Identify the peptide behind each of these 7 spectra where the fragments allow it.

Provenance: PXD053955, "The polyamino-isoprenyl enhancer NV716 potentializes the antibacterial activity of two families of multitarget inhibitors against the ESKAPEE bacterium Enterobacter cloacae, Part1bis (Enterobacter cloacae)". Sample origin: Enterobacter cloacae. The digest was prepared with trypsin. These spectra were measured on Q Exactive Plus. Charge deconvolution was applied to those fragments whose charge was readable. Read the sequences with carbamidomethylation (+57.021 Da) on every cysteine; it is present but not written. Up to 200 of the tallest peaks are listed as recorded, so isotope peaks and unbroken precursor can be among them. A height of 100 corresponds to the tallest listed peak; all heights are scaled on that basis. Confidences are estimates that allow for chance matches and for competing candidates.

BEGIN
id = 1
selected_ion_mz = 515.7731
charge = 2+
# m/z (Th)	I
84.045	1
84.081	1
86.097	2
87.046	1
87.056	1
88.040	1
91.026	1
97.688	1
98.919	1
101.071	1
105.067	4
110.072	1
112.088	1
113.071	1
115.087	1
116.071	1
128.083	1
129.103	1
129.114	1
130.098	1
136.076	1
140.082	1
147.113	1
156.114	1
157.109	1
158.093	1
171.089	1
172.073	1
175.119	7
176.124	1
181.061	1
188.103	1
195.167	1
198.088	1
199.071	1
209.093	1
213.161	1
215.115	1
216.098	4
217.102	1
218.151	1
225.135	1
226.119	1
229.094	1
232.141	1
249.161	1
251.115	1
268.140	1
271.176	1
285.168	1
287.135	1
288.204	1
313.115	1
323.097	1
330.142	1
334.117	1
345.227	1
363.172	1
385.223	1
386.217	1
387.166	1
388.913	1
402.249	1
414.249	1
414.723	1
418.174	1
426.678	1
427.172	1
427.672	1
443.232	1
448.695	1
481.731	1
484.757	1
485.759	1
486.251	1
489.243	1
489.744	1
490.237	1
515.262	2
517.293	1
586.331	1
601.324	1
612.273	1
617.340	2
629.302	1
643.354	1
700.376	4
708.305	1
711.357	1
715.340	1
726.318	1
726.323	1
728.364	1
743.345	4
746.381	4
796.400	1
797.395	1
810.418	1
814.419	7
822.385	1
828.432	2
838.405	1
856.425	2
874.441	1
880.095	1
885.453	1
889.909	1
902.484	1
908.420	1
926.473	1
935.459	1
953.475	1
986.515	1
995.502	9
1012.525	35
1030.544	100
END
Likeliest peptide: QRETNNLR, probability 90%
Molecular formula: C40H71N17O15
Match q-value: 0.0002
Neutral mass: 1029.532 Da
Fragment matches: 84.045 (E-H2O immonium); 86.097 (L/I immonium); 87.056 (N immonium); 101.071 (a1); 112.088 (R-NH3 immonium); 129.114 (R immonium); 157.109 (y1-H2O); 158.093 (y1-NH3); 175.119 (y1); 176.124 (y1 13C); 268.140 (b2-NH3); 271.176 (y2-NH3); 285.168 (b2); 288.204 (y2); 363.172 (b6-H2O(2+)); 385.223 (y3-NH3); 386.217 (a3); 402.249 (y3); 443.232 (y7-NH3(2+)); 612.273 (b5-NH3); 617.340 (y5); 629.302 (b5); 726.318 (b6-NH3); 728.364 (y6-H2O); 743.345 (b6); 746.381 (y6); 828.432 (a7); 856.425 (b7); 885.453 (y7-NH3); 902.484 (y7); 1030.544 (p)

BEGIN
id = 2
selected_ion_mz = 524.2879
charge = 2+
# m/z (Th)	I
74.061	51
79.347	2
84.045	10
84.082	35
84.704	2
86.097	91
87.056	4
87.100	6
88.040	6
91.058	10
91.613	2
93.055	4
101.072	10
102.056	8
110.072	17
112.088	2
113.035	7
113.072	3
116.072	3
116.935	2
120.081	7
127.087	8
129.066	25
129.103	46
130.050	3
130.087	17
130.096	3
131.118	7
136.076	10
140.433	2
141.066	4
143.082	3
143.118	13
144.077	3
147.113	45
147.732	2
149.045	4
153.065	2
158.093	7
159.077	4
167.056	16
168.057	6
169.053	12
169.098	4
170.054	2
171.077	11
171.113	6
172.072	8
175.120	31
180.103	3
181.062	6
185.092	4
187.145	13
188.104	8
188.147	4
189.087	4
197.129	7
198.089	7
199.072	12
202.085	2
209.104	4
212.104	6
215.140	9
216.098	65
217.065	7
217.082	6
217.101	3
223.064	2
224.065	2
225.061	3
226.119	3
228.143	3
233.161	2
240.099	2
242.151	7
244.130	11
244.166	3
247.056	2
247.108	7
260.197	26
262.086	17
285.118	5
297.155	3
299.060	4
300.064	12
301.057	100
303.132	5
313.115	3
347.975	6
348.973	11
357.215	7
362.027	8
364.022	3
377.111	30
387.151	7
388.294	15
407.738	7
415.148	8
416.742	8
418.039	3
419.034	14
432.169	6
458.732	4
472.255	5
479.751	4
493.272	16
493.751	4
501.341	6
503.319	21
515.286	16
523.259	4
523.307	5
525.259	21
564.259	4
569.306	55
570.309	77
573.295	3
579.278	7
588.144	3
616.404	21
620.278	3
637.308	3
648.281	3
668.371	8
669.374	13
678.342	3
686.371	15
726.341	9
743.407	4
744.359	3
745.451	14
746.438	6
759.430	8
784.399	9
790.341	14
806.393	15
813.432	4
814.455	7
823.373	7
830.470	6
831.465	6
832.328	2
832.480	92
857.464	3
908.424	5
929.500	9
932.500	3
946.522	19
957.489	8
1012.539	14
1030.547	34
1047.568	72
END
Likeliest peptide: TNSEIDKLK, probability 99%
Molecular formula: C44H78N12O17
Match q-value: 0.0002
Species: Enterobacter cloacae
Neutral mass: 1046.561 Da
Fragment matches: 74.061 (a1); 84.045 (E-H2O immonium); 84.082 (K-NH3 immonium); 86.097 (L/I immonium); 87.056 (N immonium); 87.100 (L/I immonium 13C); 88.040 (D immonium); 102.056 (E immonium); 129.103 (y1-H2O); 130.087 (y1-NH3); 147.113 (y1); 188.104 (a2); 198.089 (b2-H2O); 199.072 (b2-NH3); 216.098 (b2); 217.101 (b2 13C); 260.197 (y2); 285.118 (b3-H2O); 303.132 (b3); 357.215 (internal IDK); 388.294 (y3); 407.738 (y7-H2O(2+)); 415.148 (b4-NH3); 416.742 (y7(2+)); 432.169 (b4); 503.319 (y4); 515.286 (p-H2O(2+)); 616.404 (y5); 745.451 (y6); 832.480 (y7); 929.500 (y8-NH3); 946.522 (y8); 1047.568 (p)

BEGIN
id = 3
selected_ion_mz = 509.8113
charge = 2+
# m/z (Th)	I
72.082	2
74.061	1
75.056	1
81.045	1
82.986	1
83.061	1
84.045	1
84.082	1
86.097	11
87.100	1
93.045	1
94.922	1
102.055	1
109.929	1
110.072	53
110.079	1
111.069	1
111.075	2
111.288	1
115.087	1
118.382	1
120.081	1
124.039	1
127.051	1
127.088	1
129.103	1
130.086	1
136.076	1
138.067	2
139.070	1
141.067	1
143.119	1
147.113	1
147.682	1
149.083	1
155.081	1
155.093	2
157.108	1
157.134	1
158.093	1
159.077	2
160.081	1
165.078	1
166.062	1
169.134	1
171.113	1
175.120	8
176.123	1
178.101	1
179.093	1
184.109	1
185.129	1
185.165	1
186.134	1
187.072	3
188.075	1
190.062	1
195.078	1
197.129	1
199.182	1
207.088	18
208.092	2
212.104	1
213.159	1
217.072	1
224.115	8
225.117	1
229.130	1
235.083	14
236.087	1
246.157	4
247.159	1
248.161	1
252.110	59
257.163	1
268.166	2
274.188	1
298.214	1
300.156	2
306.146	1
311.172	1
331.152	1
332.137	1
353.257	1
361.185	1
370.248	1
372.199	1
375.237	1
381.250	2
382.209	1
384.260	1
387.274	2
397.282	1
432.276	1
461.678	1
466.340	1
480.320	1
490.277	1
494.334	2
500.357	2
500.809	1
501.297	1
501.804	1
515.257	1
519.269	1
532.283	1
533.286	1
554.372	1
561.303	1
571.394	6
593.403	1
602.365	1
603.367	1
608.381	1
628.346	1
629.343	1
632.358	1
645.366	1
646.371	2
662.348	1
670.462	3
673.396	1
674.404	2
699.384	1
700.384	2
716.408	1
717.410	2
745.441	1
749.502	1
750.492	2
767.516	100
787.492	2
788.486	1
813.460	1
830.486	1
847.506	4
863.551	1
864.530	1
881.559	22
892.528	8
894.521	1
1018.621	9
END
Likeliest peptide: HNPVAILVR, probability 99%
Molecular formula: C46H79N15O11
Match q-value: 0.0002
Neutral mass: 1017.608 Da
Fragment matches: 72.082 (V immonium); 86.097 (L/I immonium); 87.100 (L/I immonium 13C); 110.072 (H immonium); 111.075 (H immonium 13C); 143.119 (internal VA-CO); 157.108 (y1-H2O); 157.134 (internal AI-CO); 158.093 (y1-NH3); 169.134 (internal PV-CO); 171.113 (internal VA); 175.120 (y1); 176.123 (y1 13C); 184.109 (internal NP-CO); 185.129 (internal AI); 185.165 (internal LV-CO); 186.134 (internal AI 13C); 197.129 (internal PV); 212.104 (internal NP); 213.159 (internal LV); 224.115 (a2); 225.117 (a2 13C); 235.083 (b2-NH3); 236.087 (b2-NH3 13C); 252.110 (b2); 257.163 (y2-NH3); 268.166 (internal PVA); 274.188 (y2); 298.214 (internal AIL); 311.172 (internal NPV); 331.152 (b3-H2O); 332.137 (b3-NH3); 370.248 (y3-NH3); 381.250 (internal PVAI); 382.209 (internal NPVA); 384.260 (y7(2+)); 387.274 (y3); 397.282 (internal VAIL); 494.334 (internal PVAIL); 500.357 (y4); 500.809 (p-H2O(2+)); 501.297 (p-NH3(2+)); 519.269 (b5); 554.372 (y5-NH3); 571.394 (y5); 593.403 (internal PVAILV); 632.358 (b6); 670.462 (y6); 745.441 (b7); 750.492 (y7-NH3); 767.516 (y7); 864.530 (y8-NH3); 881.559 (y8); 1018.621 (p)

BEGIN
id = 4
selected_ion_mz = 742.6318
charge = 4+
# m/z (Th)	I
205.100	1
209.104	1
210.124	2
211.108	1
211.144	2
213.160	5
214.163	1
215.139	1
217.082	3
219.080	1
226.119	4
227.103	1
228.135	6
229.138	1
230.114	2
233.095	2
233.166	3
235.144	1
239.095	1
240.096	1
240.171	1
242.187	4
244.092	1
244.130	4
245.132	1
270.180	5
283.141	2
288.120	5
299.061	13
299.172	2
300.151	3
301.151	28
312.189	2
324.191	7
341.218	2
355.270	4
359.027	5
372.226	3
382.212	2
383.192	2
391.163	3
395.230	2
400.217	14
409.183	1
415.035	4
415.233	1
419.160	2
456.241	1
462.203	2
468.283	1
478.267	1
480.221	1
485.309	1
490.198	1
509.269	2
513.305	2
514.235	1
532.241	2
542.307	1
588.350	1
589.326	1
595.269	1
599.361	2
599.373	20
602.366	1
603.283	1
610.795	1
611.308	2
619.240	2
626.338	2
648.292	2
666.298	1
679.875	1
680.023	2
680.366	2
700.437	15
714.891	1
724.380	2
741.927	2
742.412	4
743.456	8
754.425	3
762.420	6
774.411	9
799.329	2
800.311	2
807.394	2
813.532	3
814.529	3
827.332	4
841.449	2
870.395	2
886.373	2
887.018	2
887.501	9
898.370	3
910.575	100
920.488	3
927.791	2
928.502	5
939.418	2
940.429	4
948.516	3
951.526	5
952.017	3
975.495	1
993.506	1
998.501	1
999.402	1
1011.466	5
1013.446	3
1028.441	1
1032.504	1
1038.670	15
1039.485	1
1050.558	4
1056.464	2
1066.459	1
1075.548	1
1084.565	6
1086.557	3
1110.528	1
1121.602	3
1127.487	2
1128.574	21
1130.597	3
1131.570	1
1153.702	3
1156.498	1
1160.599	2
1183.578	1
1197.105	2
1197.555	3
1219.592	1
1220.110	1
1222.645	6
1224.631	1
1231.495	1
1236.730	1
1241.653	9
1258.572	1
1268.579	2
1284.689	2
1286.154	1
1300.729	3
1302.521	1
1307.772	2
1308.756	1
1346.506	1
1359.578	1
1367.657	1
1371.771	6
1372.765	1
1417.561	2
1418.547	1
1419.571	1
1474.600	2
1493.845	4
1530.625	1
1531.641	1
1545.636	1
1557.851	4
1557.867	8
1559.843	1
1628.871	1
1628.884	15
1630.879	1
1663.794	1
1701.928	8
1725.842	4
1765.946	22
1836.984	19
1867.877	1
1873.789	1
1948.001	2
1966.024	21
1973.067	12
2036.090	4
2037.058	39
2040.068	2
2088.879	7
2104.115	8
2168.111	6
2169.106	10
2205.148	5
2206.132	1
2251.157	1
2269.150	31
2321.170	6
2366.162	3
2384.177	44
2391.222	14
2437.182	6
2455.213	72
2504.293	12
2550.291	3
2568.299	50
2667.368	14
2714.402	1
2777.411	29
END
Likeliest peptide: TAQVLADTMAEAHAWAM(+15.99)DKPITPTLIR, probability 99%
Molecular formula: C130H211N35O40S2
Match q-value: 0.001
Neutral mass: 2966.498 Da
Fragment matches: 205.100 (internal TM-CO); 209.104 (internal AH); 211.144 (internal PI); 213.160 (internal VL); 214.163 (internal VL 13C); 215.139 (internal IT); 217.082 (internal DT); 219.080 (internal AM(+15.99)); 228.135 (internal QV); 229.138 (internal QV 13C); 233.095 (internal TM); 244.130 (internal DK); 245.132 (internal DK 13C); 283.141 (b3-H2O); 288.120 (internal ADT); 299.172 (internal AQV); 301.151 (b3); 341.218 (internal QVL); 372.226 (a4); 382.212 (b4-H2O); 383.192 (b4-NH3); 391.163 (internal M(+15.99)DK); 400.217 (b4); 409.183 (internal AEAH); 419.160 (internal ADTM); 462.203 (internal AM(+15.99)DK); 485.309 (y4-NH3); 513.305 (b5); 589.326 (y15(3+)); 700.437 (y6); 910.575 (y8); 1038.670 (y9); 1075.548 (y19-H2O(2+)); 1084.565 (y19(2+)); 1153.702 (y10); 1183.578 (y21-H2O(2+)); 1219.592 (y22-NH3(2+)); 1236.730 (y11-CH4SO); 1300.729 (y11); 1307.772 (y12-CH4SO); 1371.771 (y12); 1372.765 (y12 13C); 1493.845 (y13-CH4SO); 1557.851 (y13); 1628.884 (y14); 1765.946 (y15); 1836.984 (y16); 1948.001 (y17-H2O); 1966.024 (y17); 1973.067 (y18-CH4SO); 2037.058 (y18); 2104.115 (y19-CH4SO); 2168.111 (y19); 2169.106 (y19 13C); 2205.148 (y20-CH4SO); 2251.157 (y20-H2O); 2269.150 (y20); 2366.162 (y21-H2O); 2384.177 (y21); 2391.222 (y22-CH4SO); 2455.213 (y22); 2504.293 (y23-CH4SO); 2550.291 (y23-H2O); 2568.299 (y23); 2667.368 (y24); 2777.411 (y25-H2O)

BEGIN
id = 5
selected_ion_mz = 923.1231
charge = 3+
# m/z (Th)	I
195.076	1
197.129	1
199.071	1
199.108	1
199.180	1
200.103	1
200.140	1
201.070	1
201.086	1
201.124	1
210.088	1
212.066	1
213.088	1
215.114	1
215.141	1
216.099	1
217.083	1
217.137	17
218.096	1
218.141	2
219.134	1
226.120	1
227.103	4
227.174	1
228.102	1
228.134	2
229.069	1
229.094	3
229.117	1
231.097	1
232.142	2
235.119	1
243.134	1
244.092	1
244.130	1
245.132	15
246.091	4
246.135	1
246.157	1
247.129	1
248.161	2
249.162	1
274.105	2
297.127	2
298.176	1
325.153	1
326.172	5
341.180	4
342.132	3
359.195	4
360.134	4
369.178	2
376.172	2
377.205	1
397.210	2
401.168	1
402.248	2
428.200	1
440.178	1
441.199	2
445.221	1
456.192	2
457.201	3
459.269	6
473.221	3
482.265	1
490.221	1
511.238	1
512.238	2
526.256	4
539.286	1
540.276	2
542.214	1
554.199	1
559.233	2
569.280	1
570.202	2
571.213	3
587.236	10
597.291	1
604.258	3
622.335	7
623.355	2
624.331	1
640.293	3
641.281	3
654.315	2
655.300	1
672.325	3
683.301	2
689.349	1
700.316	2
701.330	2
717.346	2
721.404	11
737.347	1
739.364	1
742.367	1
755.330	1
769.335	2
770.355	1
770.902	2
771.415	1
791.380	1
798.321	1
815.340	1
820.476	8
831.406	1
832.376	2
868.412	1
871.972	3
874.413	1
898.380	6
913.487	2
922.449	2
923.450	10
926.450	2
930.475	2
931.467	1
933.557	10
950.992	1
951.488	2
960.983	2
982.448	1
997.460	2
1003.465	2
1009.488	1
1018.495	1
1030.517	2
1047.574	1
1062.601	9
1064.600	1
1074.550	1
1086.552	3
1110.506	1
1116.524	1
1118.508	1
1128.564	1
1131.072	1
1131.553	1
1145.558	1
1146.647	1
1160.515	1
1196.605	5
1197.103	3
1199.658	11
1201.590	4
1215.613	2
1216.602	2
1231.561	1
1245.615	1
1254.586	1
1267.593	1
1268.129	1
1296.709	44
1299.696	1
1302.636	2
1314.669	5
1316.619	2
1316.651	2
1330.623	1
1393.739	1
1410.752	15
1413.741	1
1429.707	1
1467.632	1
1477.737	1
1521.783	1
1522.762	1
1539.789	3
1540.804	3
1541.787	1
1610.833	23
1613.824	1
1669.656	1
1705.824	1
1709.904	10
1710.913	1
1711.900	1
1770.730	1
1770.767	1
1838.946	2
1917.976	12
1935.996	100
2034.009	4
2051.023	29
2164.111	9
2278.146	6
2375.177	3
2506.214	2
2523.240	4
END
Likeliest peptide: MLMNNLDPEVAENPHELVVYGGIGR, probability 99%
Molecular formula: C120H191N33O38S2
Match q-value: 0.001
Species: Enterobacter cloacae
Neutral mass: 2766.347 Da
Fragment matches: 199.108 (internal PE-CO); 200.140 (internal NL-CO); 201.086 (internal AE); 213.088 (internal DP); 215.114 (y2-NH3); 215.141 (internal EL-CO); 216.099 (internal EN-CO); 217.137 (a2); 218.096 (internal MN-CO); 218.141 (a2 13C); 227.103 (internal PE); 228.134 (internal NL); 229.094 (internal NN); 232.142 (y2); 235.119 (internal PH); 243.134 (internal EL); 244.092 (internal EN); 245.132 (b2); 246.091 (internal MN); 246.135 (b2 13C); 326.172 (internal LDP); 342.132 (internal DPE); 360.134 (internal MNN); 376.172 (b3); 397.210 (internal PEVA); 402.248 (y4); 441.199 (internal DPEV); 459.269 (y5); 473.221 (internal LMNN); 490.221 (b4); 526.256 (internal PEVAE); 587.236 (b5-NH3); 604.258 (b5); 622.335 (y6); 640.293 (internal PEVAEN); 689.349 (a6); 700.316 (b6-NH3); 717.346 (b6); 721.404 (y7); 815.340 (b7-NH3); 820.476 (y8); 832.376 (b7); 933.557 (y9); 1062.601 (y10); 1131.072 (y21-NH3(2+)); 1196.605 (y22(2+)); 1197.103 (y22(2+) 13C); 1199.658 (y11); 1296.709 (y12); 1393.739 (y13-NH3); 1410.752 (y13); 1521.783 (y14-H2O); 1522.762 (y14-NH3); 1539.789 (y14); 1540.804 (y14 13C); 1610.833 (y15); 1709.904 (y16); 1710.913 (y16 13C); 1838.946 (y17); 1917.976 (y18-H2O); 1935.996 (y18); 2034.009 (y19-NH3); 2051.023 (y19); 2164.111 (y20); 2278.146 (y21); 2375.177 (y22-NH3); 2506.214 (y23-NH3); 2523.240 (y23)

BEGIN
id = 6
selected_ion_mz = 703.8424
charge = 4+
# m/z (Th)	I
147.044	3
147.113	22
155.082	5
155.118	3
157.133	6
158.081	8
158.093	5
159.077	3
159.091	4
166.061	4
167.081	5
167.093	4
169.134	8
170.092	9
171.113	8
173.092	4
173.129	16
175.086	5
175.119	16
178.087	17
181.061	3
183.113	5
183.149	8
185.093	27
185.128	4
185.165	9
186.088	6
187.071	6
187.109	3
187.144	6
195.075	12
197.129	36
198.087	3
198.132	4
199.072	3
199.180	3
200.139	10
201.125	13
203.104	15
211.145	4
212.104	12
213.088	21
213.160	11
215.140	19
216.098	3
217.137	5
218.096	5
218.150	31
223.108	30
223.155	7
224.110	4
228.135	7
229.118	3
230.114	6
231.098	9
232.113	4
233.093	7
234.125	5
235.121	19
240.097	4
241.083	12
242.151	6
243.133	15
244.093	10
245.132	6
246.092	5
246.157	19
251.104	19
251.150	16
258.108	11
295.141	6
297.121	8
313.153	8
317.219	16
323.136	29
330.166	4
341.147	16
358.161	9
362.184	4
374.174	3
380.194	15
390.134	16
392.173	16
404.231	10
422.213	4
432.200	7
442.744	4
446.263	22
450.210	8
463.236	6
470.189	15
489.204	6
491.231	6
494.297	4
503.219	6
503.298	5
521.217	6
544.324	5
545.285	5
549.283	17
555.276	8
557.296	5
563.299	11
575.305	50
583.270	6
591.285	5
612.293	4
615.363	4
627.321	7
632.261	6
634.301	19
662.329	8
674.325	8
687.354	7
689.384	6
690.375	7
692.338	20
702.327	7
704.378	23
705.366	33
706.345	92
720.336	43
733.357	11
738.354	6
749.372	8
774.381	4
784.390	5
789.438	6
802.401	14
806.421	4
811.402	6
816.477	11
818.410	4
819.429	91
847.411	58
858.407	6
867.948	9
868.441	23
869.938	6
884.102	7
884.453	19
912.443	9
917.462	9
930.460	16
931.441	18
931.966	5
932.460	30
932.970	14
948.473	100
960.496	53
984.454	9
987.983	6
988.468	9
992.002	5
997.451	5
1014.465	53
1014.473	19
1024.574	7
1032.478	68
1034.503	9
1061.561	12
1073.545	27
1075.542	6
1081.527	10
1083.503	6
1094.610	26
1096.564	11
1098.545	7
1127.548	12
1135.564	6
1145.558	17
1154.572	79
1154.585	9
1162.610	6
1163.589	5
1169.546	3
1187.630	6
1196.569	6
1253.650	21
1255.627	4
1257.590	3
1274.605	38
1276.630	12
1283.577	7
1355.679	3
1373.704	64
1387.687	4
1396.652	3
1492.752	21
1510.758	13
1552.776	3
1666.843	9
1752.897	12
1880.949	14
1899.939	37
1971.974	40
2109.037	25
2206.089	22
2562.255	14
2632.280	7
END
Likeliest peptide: YSLENPHAYADANLVGHLNVLEGCR, probability 70% or YSLDNPHAYAEANLVGHLNVLEGCR, probability 25%
The fragments do not clearly separate these candidates.
Neutral mass: 2811.340 Da
Fragment matches for the leading candidate: 158.093 (y1-NH3); 175.119 (y1); 223.108 (a2); 224.110 (a2 13C); 233.093 (b2-H2O); 251.104 (b2); 258.108 (internal ADA); 323.136 (internal ENP-H2O); 330.166 (internal SLE); 341.147 (internal ENP); 392.173 (y3); 422.213 (internal GHLN); 521.217 (y4); 549.283 (y9(2+)); 627.321 (y11(2+)); 634.301 (y5); 847.411 (y7); 858.407 (b16(2+)); 960.496 (y8); 1081.527 (b20-NH3(2+)); 1154.572 (y10); 1253.650 (y11); 1666.843 (y15); 1971.974 (y18); 2109.037 (y19); 2206.089 (y20); 2562.255 (y23); 2632.280 (y24-NH3)

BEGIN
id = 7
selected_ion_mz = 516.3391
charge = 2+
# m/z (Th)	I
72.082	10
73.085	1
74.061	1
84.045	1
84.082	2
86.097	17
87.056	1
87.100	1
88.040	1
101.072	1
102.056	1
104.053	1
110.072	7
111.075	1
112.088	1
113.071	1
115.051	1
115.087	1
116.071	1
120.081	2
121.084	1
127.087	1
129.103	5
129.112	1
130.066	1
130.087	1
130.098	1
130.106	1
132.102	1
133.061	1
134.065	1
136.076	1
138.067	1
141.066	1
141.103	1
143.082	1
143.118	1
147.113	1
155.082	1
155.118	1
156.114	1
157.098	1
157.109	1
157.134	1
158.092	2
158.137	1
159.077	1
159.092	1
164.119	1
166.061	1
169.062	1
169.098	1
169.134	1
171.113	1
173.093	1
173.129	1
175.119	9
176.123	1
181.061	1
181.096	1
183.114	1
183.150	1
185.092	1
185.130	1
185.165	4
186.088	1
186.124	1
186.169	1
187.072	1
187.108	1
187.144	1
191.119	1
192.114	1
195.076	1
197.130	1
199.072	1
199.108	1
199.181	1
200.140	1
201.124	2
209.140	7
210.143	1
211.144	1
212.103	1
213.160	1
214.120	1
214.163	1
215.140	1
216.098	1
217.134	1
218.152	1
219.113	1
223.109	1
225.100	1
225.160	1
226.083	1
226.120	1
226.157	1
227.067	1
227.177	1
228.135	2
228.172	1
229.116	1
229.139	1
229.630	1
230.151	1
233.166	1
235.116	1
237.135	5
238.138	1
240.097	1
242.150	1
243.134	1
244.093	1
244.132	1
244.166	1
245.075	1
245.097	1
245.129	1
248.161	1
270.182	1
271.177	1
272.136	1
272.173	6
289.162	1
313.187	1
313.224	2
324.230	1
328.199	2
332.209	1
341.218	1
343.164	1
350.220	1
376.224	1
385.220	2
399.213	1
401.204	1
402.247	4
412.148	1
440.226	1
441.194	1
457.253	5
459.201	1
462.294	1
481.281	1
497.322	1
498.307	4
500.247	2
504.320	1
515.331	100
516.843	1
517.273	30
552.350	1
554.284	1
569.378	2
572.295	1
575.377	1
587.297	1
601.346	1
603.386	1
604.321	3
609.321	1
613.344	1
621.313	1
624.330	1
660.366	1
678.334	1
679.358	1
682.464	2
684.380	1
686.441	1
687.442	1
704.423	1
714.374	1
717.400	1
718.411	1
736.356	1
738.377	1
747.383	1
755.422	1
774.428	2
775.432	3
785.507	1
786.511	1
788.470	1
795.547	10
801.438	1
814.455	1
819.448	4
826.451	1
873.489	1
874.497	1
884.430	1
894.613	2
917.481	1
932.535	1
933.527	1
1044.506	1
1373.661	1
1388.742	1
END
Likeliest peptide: HVILPLALR, probability 99%
Molecular formula: C49H86N14O10
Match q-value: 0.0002
Neutral mass: 1030.664 Da
Fragment matches: 72.082 (V immonium); 73.085 (V immonium 13C); 86.097 (L/I immonium); 87.100 (L/I immonium 13C); 110.072 (H immonium); 111.075 (H immonium 13C); 112.088 (R-NH3 immonium); 129.112 (R immonium); 157.109 (y1-H2O); 157.134 (internal LA-CO); 158.092 (y1-NH3); 158.137 (internal LA-CO 13C); 175.119 (y1); 176.123 (y1 13C); 183.150 (internal LP-CO); 185.130 (internal LA); 185.165 (internal VI-CO); 186.169 (internal VI-CO 13C); 199.181 (internal IL-CO); 209.140 (a2); 210.143 (a2 13C); 211.144 (internal LP); 213.160 (internal VI); 214.163 (internal VI 13C); 227.177 (internal IL); 237.135 (b2); 238.138 (b2 13C); 271.177 (y2-NH3); 324.230 (internal ILP); 332.209 (b3-H2O); 350.220 (b3); 552.350 (y5-NH3); 569.378 (y5); 682.464 (y6); 795.547 (y7); 894.613 (y8)